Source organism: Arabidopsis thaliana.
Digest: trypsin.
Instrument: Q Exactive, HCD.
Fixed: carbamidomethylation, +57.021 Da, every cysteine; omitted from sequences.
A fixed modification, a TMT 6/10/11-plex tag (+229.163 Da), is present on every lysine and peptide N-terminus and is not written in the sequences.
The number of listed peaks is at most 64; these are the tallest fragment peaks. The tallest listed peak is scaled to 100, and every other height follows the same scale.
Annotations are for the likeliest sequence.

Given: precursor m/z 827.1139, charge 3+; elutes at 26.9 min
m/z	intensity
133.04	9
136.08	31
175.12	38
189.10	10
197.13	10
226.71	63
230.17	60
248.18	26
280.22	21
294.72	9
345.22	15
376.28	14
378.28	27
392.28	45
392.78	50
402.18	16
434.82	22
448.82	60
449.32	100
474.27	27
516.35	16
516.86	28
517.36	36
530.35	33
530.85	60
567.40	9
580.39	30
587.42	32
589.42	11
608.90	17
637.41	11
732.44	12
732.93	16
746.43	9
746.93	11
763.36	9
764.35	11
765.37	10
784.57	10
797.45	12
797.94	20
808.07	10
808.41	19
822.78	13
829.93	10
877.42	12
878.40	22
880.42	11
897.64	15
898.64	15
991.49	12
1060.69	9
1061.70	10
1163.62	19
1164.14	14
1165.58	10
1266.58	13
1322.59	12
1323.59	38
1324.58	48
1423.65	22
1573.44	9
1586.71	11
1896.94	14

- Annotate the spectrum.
  175.12	y1
345.22	y3
474.27	y4
763.36	y7
587.42	b1
392.28	b3++
448.82	b4++
530.35	b5++
133.04	Imm-C(cam)
136.08	Imm-Y
230.17	cleaved tag

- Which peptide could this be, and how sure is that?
  KPVLYVGGGCLNSSDELGR
Certainty: firm, 99%

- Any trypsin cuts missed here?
  No missed sites.

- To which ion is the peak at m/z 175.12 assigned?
  m/z 175.12 represents y1, namely the last residue (R), charge 1+.

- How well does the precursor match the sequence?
  We calculate m/z 827.1175, so the error is -4.3 ppm.

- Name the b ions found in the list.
  b1, b3, b4 and b5.